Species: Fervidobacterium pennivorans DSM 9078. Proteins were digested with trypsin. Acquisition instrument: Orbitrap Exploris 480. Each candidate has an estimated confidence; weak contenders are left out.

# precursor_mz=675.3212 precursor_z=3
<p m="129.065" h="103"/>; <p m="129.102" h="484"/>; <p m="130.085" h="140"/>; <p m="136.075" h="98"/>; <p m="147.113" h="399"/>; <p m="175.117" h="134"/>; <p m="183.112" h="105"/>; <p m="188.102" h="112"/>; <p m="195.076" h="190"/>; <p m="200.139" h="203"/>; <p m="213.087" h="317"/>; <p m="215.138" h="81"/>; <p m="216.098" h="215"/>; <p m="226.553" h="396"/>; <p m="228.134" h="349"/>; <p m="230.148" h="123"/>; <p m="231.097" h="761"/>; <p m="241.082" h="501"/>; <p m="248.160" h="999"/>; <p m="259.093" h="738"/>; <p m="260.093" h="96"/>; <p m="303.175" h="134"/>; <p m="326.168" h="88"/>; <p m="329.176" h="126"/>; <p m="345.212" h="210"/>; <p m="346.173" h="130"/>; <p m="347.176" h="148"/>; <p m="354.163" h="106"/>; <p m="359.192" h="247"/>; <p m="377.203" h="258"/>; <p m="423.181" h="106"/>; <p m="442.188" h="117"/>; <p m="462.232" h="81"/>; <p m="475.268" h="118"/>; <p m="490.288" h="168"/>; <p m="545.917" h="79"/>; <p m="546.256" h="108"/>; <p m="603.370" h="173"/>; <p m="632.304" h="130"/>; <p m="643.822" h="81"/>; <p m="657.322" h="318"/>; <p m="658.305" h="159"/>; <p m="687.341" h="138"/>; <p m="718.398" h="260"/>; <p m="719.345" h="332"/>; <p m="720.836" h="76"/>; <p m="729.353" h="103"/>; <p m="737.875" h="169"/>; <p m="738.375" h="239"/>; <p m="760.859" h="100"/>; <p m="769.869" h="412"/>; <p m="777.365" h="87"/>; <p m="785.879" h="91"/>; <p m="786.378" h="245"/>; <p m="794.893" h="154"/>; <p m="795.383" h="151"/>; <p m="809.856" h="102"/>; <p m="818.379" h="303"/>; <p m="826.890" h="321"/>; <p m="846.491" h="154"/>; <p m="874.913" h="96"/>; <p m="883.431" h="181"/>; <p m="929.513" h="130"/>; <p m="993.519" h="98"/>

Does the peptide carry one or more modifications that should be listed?
Yes, record oxidation on M10.

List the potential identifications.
{"EELNTSNNEM[+15.9949]KDLLETK": "confident, 99%"}

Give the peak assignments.
| m/z | ion |
|---|---|
| 129.10 | y1-H2O |
| 130.09 | y1-NH3 |
| 147.11 | y1 |
| 188.10 | NT-CO internal |
| 200.14 | LN-CO internal |
| 216.10 | NT internal |
| 228.13 | LN internal |
| 230.15 | y2-H2O |
| 231.10 | a2 |
| 241.08 | b2-H2O |
| 248.16 | y2 |
| 259.09 | b2 |
| 354.16 | b3-H2O |
| 359.19 | y3-H2O |
| 377.20 | y3 |
| 490.29 | y4 |
| 603.37 | y5 |
| 632.30 | y16+++ |
| 718.40 | y6 |
| 719.35 | y12++ |
| 737.88 | y13-CH4SO++ |
| 738.38 | y13-CH4SO++ isotope |
| 760.86 | y13-H2O++ |
| 769.87 | y13++ |
| 794.89 | y14-CH4SO++ |
| 818.38 | y14-NH3++ |
| 826.89 | y14++ |
| 846.49 | y7 |
| 874.91 | y15-NH3++ |
| 883.43 | y15++ |
| 993.52 | y8 |